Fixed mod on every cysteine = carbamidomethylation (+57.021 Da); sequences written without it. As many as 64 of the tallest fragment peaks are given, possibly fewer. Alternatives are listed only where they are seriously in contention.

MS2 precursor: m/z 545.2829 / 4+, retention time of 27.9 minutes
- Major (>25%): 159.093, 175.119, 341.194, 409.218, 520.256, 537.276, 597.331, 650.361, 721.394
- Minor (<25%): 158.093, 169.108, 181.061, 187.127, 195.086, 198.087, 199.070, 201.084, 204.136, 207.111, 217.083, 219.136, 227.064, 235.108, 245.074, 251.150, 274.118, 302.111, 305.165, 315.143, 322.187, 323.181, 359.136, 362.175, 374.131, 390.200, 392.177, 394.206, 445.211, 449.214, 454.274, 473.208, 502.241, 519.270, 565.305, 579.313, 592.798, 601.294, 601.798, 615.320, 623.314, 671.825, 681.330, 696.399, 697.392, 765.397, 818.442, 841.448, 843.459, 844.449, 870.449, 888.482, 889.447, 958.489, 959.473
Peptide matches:
* EYRKPVDWGAASPAIQSFR	0.99
Modified residues: none
Molecular formula: C99H148N28O28
Calculated monoisotopic mass: 2177.1018 Da
Error: +0.3 ppm
Cleavages seen: 9 of 18
From protein: Gamma-crystallin S (Crygs, O35486)
Residues: 156-174
Species: Mus musculus
Measured neutral mass: 2177.102 Da
Order taken from the database: E1-R3, K4-A10, A11-S12
What each peak is:
537.276	y4
650.361	y5
409.218	y3
175.119	y1
721.394	y6
520.256	y4-NH3
159.093	Imm-W
519.270	y4-H2O
207.111	SF-CO internal
305.165	y2-NH3
671.825	b12-H2O++
274.118	DW-CO internal
158.093	y1-NH3
235.108	SF internal
818.442	y7
322.187	y2
601.798	b10++
359.136	DWG internal
870.449	b7-H2O
592.798	b10-H2O++
449.214	b3
315.143	WGA internal
302.111	DW internal

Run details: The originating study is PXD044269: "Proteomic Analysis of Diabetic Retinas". This one is from Mus musculus. Sample details: strain: C57BL/6J; material: retina; extract: global proteome (no glycan enrichment). Proteins were subjected to digestion with trypsin. Instrument of acquisition: LTQ Orbitrap Velos.